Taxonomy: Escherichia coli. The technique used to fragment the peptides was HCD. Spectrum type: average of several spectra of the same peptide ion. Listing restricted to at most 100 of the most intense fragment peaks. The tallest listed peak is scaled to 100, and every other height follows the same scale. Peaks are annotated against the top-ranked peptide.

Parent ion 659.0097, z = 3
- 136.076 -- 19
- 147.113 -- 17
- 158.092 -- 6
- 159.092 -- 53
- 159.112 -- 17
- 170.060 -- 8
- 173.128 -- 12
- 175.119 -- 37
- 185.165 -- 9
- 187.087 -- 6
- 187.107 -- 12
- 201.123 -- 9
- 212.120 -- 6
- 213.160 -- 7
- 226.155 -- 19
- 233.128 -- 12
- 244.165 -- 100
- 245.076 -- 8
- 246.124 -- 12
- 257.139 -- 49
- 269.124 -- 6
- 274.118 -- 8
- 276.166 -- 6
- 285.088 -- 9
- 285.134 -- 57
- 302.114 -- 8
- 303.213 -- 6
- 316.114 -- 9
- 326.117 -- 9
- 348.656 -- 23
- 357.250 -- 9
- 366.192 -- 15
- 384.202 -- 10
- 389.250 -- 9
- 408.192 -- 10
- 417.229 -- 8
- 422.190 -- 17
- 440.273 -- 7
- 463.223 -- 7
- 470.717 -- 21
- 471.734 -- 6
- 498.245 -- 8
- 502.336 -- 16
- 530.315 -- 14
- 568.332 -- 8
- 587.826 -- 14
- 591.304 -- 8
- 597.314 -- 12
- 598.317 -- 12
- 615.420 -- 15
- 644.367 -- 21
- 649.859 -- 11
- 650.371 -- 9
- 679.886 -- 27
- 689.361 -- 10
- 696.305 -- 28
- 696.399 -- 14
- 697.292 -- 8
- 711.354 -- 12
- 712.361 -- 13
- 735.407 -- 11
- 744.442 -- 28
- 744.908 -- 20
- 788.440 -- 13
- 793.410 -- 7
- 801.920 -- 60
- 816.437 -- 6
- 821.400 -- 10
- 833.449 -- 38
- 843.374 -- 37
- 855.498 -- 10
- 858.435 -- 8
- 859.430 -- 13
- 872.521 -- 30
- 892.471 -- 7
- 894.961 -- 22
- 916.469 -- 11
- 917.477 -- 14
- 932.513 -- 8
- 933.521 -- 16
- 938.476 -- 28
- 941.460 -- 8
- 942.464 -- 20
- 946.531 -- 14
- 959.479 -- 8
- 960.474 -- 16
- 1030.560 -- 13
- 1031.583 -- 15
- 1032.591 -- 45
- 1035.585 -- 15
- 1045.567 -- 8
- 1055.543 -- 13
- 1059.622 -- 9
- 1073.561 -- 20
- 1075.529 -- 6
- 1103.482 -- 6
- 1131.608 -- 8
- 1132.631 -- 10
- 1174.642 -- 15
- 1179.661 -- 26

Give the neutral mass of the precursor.
1974.007 Da, which is the difference m/z − 1.00728 multiplied by 3.

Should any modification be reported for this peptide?
Negative.

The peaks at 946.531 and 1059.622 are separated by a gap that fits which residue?
The match is leucine or isoleucine (L/I): gap 113.091, residue mass 113.084.

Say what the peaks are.
y13^2+ (801.920); immonium W (159.092); y6 (833.449); y1 (175.119); y15^2+ (938.476); y11^2+ (679.886); y14^2+ (894.961); y10^2+ (644.367); a2 (159.112); y9 (1174.642); y9^2+ (587.826); y8^2+ (530.315); y7 (946.531); b2 (187.107); y12-18^2+ (735.407); int(DEA) (316.114); y8 (1059.622); y4 (568.332); y6^2+ (417.229); y3 (440.273); y13-17^2+ (793.410); y1-17 (158.092); y2 (303.213)

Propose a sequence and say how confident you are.
VSWDEALDLIHQQHKR
How sure: 0.99
Competing matches: none

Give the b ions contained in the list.
b2.

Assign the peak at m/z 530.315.
What appears at m/z 530.315 is y8^2+, namely the last 8 residues (LIHQQHKR), charge 2+.

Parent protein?
Biotin sulfoxide reductase (bisC, P20099), residues 85 to 100.

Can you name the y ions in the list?
y1, y2, y3, y4, y6, y7, y8, y9, y10, y11, y13, y14 and y15.